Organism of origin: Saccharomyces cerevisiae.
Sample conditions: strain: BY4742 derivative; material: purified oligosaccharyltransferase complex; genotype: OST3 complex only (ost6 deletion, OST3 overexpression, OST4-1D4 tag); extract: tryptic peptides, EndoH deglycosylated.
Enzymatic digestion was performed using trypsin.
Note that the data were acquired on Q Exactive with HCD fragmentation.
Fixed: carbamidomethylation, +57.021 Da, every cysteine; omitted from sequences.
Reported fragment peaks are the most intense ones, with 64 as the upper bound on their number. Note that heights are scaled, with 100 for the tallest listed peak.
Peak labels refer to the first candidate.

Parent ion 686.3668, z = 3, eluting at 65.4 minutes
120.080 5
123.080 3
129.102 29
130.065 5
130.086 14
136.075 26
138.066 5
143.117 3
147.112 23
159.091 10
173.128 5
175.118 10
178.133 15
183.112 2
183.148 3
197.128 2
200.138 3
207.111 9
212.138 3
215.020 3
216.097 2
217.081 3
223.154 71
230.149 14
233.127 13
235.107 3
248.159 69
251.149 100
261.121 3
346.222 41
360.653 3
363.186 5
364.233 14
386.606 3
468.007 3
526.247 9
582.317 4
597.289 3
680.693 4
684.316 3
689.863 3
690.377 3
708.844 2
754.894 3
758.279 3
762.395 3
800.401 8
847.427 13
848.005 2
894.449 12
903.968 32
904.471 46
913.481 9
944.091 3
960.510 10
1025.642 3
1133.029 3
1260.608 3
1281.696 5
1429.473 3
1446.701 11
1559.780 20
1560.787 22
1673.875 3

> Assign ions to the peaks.
147.112: y1 +K
248.159: y2 +T
363.186: y3 +D
526.247: y4 +Y
597.289: y5 +A
684.316: y6 +S
689.863: y12++
847.427: y14++ +WE
903.968: y15++ +L
960.510: y16++ +L
251.149: b2 +HL
364.233: b3 +L
894.449: b7
582.317: b9++ +RL
129.102: y1-H2O
130.086: y1-NH3
230.149: y2-H2O
346.222: b3-H2O
762.395: b6-H2O
223.154: a2
680.693: parent-NH3+++
207.111: int AY-CO
216.097: int TN
217.081: int DT
235.107: int AY
136.075: Y immonium
159.091: W immonium
904.471: y15++ iso1

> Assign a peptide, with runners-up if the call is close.
  HLLWETNRLPLSAYDTK | 0.99

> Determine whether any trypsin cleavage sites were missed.
Yes, 1; the enzyme did not cut after R8.

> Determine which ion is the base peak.
m/z 251.149, ion b2, the first 2 residues (HL), charge 1+.

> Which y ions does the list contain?
y1, y2, y3, y4, y5, y6, y12, y14, y15 and y16.

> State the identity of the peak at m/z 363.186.
Assignment for m/z 363.186: y3, i.e. the last 3 residues (DTK), charge 1+.